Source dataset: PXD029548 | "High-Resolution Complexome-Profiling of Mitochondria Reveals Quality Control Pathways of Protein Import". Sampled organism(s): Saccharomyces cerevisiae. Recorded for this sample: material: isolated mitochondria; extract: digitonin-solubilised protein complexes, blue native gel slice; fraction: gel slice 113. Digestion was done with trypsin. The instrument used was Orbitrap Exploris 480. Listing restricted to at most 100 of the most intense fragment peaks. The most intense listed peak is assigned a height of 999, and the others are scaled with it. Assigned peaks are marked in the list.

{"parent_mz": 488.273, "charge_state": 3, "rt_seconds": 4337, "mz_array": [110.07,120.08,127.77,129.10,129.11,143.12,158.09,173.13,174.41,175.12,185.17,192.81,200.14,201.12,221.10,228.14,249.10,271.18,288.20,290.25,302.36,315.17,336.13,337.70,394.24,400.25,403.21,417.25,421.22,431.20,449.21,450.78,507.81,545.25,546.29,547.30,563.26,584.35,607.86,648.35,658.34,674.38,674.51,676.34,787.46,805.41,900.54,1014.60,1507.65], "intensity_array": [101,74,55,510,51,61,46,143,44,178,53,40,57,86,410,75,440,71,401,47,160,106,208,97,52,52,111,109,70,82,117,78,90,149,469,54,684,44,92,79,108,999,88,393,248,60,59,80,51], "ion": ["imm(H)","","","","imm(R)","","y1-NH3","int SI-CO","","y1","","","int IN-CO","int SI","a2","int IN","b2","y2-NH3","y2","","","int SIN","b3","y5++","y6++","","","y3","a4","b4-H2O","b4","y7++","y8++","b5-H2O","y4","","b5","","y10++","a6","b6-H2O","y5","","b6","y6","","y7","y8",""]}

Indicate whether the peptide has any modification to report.
Affirmative: cyclisation to pyroglutamate on the N-terminus.

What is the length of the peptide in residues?
It contains 12 residues.

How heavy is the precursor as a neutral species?
Subtract 1.00728 from the m/z and multiply the result by 3: 1461.797 Da.

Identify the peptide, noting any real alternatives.
(-17.03)-QHSINLIKEELR
Assignment confidence: 0.99

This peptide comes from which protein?
Dynamin-like GTPase MGM1, mitochondrial (MGM1, P32266), residues 696 to 707.

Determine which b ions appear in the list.
b2, b3, b4, b5 and b6.